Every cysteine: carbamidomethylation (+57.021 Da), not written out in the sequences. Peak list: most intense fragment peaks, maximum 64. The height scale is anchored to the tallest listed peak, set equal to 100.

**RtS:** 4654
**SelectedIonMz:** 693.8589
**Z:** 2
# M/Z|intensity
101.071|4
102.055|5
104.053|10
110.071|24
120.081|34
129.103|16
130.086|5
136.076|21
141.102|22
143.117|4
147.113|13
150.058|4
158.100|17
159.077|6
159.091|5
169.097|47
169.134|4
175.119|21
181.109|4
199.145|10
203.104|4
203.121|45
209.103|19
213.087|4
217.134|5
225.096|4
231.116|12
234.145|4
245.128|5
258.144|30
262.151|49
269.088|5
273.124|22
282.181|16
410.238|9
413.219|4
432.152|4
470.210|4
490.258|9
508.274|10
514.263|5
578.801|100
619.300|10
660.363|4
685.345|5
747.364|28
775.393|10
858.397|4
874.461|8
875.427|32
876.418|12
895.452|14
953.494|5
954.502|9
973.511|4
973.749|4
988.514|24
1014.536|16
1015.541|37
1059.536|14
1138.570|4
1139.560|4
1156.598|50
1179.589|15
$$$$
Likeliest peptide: MVPALQQELDSR
Probability: 99%
Formula: C58H99N17O20S
Calculated monoisotopic mass: 1385.6973 Da
Error: +4.3 ppm
Matched intensity: 55%
Backbone bonds with an ion: 9 of 11
From protein: Isochorismatase domain-containing protein 2 (ISOC2, Q96AB3)
Location: 87-98
Precursor neutral mass: 1385.703 Da
Annotated peaks: y1 +R 175.119; y2 +S 262.151; y4 +LD 490.258; y5 +E 619.300; y6 +Q 747.364; y7 +Q 875.427; y8 +L 988.514; y9 +A 1059.536; y10 +P 1156.598; y10(2+) 578.801; b2 +MV 231.116; y2-NH3 245.128; y7-NH3 858.397; y10-H2O 1138.570; y10-NH3 1139.560; a2 203.121; prec-NH3(2+) 685.345; internal-PA-CO 141.102; internal-PA 169.097; internal-PAL 282.181; internal-PALQ 410.238; imm. Q 101.071; imm. E 102.055; imm. M 104.053

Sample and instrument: The sample derives from Homo sapiens. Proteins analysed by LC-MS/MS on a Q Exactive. Sample details: method: Q Exactive, LC-MS/MS. Peptide fragmentation: HCD.